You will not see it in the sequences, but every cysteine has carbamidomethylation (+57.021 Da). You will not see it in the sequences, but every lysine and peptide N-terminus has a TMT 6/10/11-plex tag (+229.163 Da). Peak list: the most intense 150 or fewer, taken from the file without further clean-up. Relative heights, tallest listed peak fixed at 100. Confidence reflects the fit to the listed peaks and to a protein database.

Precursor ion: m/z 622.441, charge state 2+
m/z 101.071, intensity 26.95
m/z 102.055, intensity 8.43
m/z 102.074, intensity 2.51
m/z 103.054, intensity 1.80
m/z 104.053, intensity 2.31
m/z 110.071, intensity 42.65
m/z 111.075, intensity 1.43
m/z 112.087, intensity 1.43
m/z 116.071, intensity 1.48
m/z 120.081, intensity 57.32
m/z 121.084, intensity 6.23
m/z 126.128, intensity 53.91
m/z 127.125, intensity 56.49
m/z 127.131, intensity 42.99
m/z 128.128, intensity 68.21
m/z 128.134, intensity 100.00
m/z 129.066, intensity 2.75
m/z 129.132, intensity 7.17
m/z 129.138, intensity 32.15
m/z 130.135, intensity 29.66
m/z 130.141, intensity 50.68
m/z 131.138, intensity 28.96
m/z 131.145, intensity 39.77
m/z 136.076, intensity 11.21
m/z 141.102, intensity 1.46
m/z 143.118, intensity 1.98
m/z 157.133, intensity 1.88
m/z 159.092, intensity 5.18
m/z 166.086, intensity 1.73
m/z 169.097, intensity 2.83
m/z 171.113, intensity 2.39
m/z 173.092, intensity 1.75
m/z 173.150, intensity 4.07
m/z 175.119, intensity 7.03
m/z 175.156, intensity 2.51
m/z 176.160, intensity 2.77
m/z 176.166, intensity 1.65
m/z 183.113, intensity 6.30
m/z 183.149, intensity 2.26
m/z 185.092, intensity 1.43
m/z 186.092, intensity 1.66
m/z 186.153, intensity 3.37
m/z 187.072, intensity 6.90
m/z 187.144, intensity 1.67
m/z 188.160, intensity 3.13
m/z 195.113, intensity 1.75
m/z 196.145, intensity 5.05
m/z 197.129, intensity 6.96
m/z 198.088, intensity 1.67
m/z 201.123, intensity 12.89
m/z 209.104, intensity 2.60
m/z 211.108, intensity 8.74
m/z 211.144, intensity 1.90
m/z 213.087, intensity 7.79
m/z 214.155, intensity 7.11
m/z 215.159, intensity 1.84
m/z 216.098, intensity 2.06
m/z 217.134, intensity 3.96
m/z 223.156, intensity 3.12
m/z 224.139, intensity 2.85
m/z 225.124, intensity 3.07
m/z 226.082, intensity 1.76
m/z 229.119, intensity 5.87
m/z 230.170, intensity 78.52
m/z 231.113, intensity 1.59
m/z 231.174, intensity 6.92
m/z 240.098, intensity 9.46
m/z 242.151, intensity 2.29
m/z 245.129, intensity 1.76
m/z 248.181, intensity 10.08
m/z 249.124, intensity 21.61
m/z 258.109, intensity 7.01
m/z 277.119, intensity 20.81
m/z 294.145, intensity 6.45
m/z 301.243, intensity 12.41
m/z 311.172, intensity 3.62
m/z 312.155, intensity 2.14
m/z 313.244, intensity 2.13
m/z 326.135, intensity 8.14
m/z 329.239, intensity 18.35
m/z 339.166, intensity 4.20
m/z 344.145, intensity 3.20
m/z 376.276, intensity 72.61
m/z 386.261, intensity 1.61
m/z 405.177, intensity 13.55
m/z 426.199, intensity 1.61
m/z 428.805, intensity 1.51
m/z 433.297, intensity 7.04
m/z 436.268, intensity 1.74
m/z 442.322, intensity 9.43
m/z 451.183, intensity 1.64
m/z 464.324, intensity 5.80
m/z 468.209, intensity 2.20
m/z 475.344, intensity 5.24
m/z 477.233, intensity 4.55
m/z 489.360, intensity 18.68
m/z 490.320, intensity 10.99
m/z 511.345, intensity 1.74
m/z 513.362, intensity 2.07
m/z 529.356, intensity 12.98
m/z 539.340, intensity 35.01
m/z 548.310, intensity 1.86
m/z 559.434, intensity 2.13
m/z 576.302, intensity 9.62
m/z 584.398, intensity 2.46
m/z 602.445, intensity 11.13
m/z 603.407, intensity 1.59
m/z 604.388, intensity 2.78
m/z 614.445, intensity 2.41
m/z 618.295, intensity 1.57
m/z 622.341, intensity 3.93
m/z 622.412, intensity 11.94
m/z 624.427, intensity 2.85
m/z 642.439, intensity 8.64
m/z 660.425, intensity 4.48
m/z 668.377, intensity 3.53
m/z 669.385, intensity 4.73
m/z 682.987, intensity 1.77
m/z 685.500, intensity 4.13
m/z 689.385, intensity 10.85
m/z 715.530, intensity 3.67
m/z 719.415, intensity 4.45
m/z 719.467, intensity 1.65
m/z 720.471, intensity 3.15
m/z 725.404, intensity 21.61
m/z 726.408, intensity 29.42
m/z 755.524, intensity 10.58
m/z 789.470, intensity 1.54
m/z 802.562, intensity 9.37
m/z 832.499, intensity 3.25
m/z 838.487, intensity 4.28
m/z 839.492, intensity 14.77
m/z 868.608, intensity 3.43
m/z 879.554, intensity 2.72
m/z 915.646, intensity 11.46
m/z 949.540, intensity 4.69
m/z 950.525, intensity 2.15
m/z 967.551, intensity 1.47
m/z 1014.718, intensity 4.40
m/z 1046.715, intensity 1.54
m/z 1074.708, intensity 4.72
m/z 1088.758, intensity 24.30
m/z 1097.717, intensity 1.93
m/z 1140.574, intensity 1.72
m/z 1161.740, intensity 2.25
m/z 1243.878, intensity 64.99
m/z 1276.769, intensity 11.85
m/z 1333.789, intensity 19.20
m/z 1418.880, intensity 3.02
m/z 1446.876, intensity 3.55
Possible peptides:
* VLSILLK (85%)
* VISILIK (15%)
Chemical formula: C54[13C]8H112N10[15N]2O13
Cleavages seen: 6 of 6
Measured neutral mass: 1242.867 Da
Order taken from the database: none
Fragment matches for the first candidate: 376.276 y1, 489.360 y2, 602.445 y3, 715.530 y4, 802.562 y5, 915.646 y6, 329.239 b1, 442.322 b2, 529.356 b3, 642.439 b4, 755.524 b5, 868.608 b6, 511.345 b3-H2O, 624.427 b4-H2O, 301.243 a1, 614.445 a4, 1243.878 precursor, 230.170 intact tag, 126.128 tag reporter, 127.125 tag reporter, 127.131 tag reporter, 128.128 tag reporter, 128.134 tag reporter, 129.132 tag reporter, 129.138 tag reporter, 130.135 tag reporter, 130.141 tag reporter, 131.138 tag reporter, 131.145 tag reporter, 231.174 intact tag iso1

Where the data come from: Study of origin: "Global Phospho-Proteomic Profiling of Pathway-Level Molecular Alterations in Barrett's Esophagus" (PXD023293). Source organism: Homo sapiens. Sample details: material: esophageal biopsy; multiplexed: Barrett's esophagus, paired adjacent normal and non-Barrett's control biopsies. Protease: trypsin. MS used: Q Exactive HF-X. Multiply charged fragments may be listed at their singly charged m/z, since the data were charge-deconvoluted.